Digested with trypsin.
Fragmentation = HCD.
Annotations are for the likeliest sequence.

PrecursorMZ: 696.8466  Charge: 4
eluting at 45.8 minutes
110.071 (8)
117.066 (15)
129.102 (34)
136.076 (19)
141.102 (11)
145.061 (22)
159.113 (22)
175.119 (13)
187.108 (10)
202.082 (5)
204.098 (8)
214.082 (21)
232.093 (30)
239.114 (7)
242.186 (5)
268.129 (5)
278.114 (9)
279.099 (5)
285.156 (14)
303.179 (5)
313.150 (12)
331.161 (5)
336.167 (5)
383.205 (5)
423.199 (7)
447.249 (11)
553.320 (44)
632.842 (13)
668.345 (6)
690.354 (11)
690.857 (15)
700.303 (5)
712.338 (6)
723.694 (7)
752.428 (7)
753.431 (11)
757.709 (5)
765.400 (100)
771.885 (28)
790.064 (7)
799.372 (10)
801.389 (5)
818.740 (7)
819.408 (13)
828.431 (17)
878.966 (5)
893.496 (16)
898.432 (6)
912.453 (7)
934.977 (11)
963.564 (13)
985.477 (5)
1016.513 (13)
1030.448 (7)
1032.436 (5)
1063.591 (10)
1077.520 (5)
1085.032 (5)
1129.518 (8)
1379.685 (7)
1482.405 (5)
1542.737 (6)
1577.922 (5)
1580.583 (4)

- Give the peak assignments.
  - y1, 175.119
- y2, 303.179
- y4, 553.320
- y5, 668.345
- y6, 765.400
- y6^2, 383.205
- y7, 893.496
- y7^2, 447.249
- y9, 1063.591
- y11^2, 632.842
- y12, 1379.685
- y12^2, 690.354
- y13, 1542.737
- y13^2, 771.885
- y14^2, 828.431
- y16^2, 934.977
- y17^2, 1016.513
- y18^2, 1085.032
- y18^3, 723.694
- y21^3, 818.740
- b2, 145.061
- b3, 232.093
- b4, 331.161
- b10, 1030.448
- b11, 1129.518
- y14-H2O^2, 819.408
- b3-H2O, 214.082
- b4-H2O, 313.150
- a2, 117.066
- a3, 204.098
- internal-SV-CO, 159.113
- internal-SV, 187.108
- internal-NS, 202.082
- internal-TH, 239.114
- internal-LK, 242.186
- internal-YN, 278.114
- internal-YD, 279.099
- internal-PTH, 336.167
- internal-SPTH, 423.199
- internal-PTHYNV, 712.338
- imm H, 110.071
- imm Y, 136.076
- y12^2+i, 690.857

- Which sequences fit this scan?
  SGSVSPTHYNVIYDNSGLKPDHIQR [almost certain, 99%]

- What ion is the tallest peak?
  m/z 765.400: y6, the last 6 residues (PDHIQR), charge 1+.

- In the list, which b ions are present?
  b2, b3, b4, b10 and b11.